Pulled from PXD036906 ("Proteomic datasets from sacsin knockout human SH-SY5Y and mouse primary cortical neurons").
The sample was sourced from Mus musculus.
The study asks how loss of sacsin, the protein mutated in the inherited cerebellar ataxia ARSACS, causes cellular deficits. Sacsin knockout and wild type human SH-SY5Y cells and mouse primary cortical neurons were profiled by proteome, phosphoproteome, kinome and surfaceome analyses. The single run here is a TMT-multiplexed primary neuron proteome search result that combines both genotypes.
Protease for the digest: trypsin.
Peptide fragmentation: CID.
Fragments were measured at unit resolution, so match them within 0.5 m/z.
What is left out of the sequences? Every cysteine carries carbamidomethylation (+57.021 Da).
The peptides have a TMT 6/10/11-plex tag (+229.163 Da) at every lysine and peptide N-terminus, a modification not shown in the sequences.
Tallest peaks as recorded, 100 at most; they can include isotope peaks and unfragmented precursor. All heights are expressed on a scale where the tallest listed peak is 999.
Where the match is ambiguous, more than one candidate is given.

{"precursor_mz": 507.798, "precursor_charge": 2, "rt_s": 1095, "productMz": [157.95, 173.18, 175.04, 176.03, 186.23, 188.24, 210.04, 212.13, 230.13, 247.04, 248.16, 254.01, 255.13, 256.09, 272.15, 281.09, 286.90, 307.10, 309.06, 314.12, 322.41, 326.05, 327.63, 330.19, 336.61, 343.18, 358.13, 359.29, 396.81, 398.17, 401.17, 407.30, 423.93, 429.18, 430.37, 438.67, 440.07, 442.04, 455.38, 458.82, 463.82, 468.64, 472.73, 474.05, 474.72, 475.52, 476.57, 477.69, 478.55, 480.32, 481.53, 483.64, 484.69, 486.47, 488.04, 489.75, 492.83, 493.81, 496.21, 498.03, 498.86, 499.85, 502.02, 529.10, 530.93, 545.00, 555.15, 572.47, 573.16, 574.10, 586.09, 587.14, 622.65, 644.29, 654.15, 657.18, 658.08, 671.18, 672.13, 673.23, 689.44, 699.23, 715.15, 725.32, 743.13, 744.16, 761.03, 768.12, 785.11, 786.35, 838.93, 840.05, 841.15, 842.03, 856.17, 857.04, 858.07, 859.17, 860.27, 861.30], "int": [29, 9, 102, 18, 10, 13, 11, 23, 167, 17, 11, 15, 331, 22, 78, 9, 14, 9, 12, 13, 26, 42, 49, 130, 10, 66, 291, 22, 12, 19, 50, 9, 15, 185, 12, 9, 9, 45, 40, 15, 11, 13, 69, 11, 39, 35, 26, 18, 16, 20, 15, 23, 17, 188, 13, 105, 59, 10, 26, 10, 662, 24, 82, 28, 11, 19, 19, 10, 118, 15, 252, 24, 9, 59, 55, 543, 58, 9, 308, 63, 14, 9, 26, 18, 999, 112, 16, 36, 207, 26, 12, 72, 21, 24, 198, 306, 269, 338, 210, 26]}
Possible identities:
1. QAGSVAPR [very strong]
Molecular formula: C40[13C]4H76N13[15N]O13; Monoisotopic mass: 1013.5821 Da; Bond coverage: 7 of 7; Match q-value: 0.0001
Assigned peaks: 743.13: b6 | 498.86: precursor-18^2 | 657.18: y7 | 672.13: b5 | 358.13: b1 | 586.09: y6 | 429.18: b2 | 330.19: a1 | 573.16: b4 | 744.16: b6 isotope | 175.04: y1 | 272.15: y2 | 343.18: y3 | 673.23: b5 isotope | 644.29: a5 | 658.08: y7 isotope | 654.15: b5-18 | 401.17: a2 | 442.04: y4 | 326.05: y3-17 | 157.95: y1-17 | 529.10: y5 | 587.14: y6 isotope | 359.29: b1 isotope | 574.10: b4 isotope | 430.37: b2 isotope